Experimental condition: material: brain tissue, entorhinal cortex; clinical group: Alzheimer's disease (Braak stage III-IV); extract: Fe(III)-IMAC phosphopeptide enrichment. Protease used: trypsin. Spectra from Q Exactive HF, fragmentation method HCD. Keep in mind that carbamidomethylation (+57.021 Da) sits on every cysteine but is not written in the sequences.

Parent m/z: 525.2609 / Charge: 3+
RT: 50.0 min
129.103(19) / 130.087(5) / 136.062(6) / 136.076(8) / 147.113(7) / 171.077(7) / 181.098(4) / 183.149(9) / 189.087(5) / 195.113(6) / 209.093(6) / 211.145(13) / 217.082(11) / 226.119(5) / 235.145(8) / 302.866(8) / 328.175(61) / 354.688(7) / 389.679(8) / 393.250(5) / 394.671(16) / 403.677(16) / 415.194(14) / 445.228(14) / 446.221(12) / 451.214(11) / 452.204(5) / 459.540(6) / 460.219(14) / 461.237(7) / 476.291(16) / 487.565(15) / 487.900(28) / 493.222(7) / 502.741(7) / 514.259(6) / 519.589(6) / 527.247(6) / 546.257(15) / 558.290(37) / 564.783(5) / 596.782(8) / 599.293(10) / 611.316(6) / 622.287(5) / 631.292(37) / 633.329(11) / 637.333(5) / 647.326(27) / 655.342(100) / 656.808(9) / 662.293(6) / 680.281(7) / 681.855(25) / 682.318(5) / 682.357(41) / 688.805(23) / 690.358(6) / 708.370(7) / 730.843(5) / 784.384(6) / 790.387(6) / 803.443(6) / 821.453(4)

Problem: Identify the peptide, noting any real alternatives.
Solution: LPS(+79.97)LGNKEPPGQEK
Confidence: 99%

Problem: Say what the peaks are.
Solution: 129.10 (y1-H2O), 130.09 (y1-NH3), 147.11 (y1), 183.15 (a2), 195.11 (PP internal), 211.15 (b2), 328.18 (y6^2), 393.25 (b4-H3PO4), 451.21 (b8-H2O^2), 460.22 (b8^2), 461.24 (y4), 487.57 (y13^3), 519.59 (p-NH3^3), 558.29 (y5), 633.33 (y12-H3PO4^2), 637.33 (y6-H2O), 655.34 (y6), 662.29 (b6), 681.86 (y13-H3PO4^2), 682.32 (y12^2), 682.36 (y13-H3PO4^2 13C), 730.84 (y13^2), 784.38 (y7), 790.39 (b7), 821.45 (b8-H3PO4)